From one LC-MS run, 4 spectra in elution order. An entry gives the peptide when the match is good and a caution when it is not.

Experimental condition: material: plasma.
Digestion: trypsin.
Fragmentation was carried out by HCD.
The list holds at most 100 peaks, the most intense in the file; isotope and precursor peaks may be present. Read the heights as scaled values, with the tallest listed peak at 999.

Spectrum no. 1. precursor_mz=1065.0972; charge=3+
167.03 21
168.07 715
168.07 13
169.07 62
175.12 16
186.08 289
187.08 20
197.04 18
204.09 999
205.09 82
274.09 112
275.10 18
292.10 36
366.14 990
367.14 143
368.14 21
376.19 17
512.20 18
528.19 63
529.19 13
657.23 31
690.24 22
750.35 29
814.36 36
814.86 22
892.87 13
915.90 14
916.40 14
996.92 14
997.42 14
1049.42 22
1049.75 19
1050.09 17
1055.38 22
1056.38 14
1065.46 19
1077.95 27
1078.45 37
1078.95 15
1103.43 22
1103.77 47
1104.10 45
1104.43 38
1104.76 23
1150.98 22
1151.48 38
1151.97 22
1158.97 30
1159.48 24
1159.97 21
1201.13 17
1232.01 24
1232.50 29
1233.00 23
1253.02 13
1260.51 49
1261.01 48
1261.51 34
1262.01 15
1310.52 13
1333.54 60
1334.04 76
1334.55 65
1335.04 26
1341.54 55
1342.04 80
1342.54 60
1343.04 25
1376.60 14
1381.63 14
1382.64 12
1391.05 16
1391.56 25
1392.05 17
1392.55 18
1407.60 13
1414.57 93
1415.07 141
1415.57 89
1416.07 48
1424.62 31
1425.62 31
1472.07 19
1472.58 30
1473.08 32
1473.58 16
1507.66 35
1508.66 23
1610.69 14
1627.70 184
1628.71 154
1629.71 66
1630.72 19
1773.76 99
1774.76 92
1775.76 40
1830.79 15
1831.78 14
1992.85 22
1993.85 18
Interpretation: MDGASNVTC(cam)INSR carrying about 1769 Da of N-glycan of unsettled composition
Reliability: 0.90
Fragment assignments:
168.07  HexNAc-2H2O oxonium
169.07  HexNAc-2H2O oxonium+i
175.12  y1
186.08  HexNAc-H2O oxonium
187.08  HexNAc-H2O oxonium+i
204.09  HexNAc oxonium
205.09  HexNAc oxonium+i
366.14  HexHexNAc oxonium
367.14  HexHexNAc oxonium+i
368.14  HexHexNAc oxonium+2i
376.19  y3
512.20  HexHexNAcFuc oxonium
528.19  Hex2HexNAc oxonium
529.19  Hex2HexNAc oxonium+i
750.35  y6
814.36  Y1²⁺
814.86  Y1²⁺+i
915.90  Y2²⁺
916.40  Y2²⁺+i
996.92  Y3²⁺
997.42  Y3²⁺+i
1077.95  Y4²⁺
1078.45  Y4²⁺+i
1078.95  Y4²⁺+2i
1158.97  Y5²⁺
1159.48  Y5²⁺+i
1159.97  Y5²⁺+2i
1424.62  Y0
1425.62  Y0+i
1627.70  Y1
1628.71  Y1+i
1629.71  Y1+2i
1630.72  Y1+3i
1773.76  Y1+Fuc
1774.76  Y1+Fuc+i
1775.76  Y1+Fuc+2i
1830.79  Y2
1831.78  Y2+i
1992.85  Y3
1993.85  Y3+i

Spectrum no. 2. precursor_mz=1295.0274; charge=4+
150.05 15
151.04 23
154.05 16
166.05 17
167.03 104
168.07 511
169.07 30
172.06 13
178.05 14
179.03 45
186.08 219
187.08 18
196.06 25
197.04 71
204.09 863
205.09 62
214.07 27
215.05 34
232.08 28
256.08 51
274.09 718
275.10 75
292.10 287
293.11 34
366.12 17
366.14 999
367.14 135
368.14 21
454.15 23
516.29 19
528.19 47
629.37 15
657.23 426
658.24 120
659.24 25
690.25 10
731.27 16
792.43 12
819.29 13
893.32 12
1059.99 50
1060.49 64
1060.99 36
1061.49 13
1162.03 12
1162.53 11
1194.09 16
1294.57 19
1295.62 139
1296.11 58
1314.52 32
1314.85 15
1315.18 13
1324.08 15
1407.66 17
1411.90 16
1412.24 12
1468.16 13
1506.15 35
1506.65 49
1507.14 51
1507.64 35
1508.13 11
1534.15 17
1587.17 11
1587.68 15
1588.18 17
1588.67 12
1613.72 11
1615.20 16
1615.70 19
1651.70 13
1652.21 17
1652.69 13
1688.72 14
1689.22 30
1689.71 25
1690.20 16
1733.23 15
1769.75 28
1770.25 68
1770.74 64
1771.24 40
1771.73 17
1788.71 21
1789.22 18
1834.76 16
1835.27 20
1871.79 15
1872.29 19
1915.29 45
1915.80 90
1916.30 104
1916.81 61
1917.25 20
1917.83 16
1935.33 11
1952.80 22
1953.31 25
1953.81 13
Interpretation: QDQC(cam)IYNTTYLNVQR carrying about 3260 Da of N-glycan of unsettled composition, taking the precursor as the M+1 isotope peak
Reliability: 0.90
Fragment assignments:
168.07  HexNAc-2H2O oxonium
169.07  HexNAc-2H2O oxonium+i
186.08  HexNAc-H2O oxonium
187.08  HexNAc-H2O oxonium+i
204.09  HexNAc oxonium
205.09  HexNAc oxonium+i
274.09  NeuAc-H2O oxonium
275.10  NeuAc-H2O oxonium+i
292.10  NeuAc oxonium
293.11  NeuAc oxonium+i
366.14  HexHexNAc oxonium
367.14  HexHexNAc oxonium+i
368.14  HexHexNAc oxonium+2i
516.29  y4
528.19  Hex2HexNAc oxonium
629.37  y5
657.23  HexHexNAcNeuAc oxonium
658.24  HexHexNAcNeuAc oxonium+i
659.24  HexHexNAcNeuAc oxonium+2i
792.43  y6
1059.99  Y1²⁺
1060.49  Y1²⁺+i
1060.99  Y1²⁺+2i
1061.49  Y1²⁺+3i

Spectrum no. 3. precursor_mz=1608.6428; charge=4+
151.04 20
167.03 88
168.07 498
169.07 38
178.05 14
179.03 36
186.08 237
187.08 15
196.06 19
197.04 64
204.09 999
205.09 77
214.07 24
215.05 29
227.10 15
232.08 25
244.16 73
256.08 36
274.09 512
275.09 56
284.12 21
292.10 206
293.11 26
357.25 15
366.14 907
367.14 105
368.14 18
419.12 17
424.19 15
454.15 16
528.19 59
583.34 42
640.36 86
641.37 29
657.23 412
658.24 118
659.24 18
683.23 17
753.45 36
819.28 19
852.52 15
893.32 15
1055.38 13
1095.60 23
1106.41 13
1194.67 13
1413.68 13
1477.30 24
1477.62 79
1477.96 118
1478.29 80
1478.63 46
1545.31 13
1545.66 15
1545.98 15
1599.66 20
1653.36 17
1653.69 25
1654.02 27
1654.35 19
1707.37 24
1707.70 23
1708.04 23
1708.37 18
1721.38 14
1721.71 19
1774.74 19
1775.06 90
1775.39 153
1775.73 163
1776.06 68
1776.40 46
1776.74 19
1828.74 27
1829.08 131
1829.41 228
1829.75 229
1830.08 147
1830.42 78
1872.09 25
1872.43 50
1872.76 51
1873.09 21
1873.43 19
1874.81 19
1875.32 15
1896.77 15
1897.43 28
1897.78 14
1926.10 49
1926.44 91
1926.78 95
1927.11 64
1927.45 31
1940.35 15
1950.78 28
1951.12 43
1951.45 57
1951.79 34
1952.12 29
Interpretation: no reliable match

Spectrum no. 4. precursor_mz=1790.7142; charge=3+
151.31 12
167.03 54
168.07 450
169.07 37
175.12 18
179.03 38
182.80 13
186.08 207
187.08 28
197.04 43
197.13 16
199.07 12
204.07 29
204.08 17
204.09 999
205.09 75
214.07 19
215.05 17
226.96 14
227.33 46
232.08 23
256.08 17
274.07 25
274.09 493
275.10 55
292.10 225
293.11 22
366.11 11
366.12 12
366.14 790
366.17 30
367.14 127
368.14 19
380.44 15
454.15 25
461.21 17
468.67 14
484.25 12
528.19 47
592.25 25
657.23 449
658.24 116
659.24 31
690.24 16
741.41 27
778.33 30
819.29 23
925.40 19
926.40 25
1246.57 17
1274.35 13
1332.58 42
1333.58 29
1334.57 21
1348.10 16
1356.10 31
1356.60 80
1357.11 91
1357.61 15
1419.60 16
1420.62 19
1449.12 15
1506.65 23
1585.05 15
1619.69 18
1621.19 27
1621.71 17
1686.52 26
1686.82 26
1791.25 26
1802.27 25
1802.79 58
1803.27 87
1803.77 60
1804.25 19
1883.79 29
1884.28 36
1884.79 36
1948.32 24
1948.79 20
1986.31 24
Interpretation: QLEEFLN(HexNAc5Hex6NeuAc3)QSSPFYFWMNGDR selected as M+1
Reliability: 0.90
Calculated mass: 5368.1217 Da
Fragment assignments:
168.07  HexNAc-2H2O oxonium
169.07  HexNAc-2H2O oxonium+i
175.12  y1
186.08  HexNAc-H2O oxonium
187.08  HexNAc-H2O oxonium+i
204.09  HexNAc oxonium
205.09  HexNAc oxonium+i
274.09  NeuAc-H2O oxonium
275.10  NeuAc-H2O oxonium+i
292.10  NeuAc oxonium
293.11  NeuAc oxonium+i
366.14  HexHexNAc oxonium
367.14  HexHexNAc oxonium+i
368.14  HexHexNAc oxonium+2i
461.21  y4
528.19  Hex2HexNAc oxonium
592.25  y5
657.23  HexHexNAcNeuAc oxonium
658.24  HexHexNAcNeuAc oxonium+i
659.24  HexHexNAcNeuAc oxonium+2i
778.33  y6
925.40  y7
926.40  y7+i
1332.58  y10
1333.58  y10+i
1356.10  Y1²⁺
1356.60  Y1²⁺+i
1357.11  Y1²⁺+2i
1357.61  Y1²⁺+3i
1419.60  y11
1506.65  y12
1619.69  Y4²⁺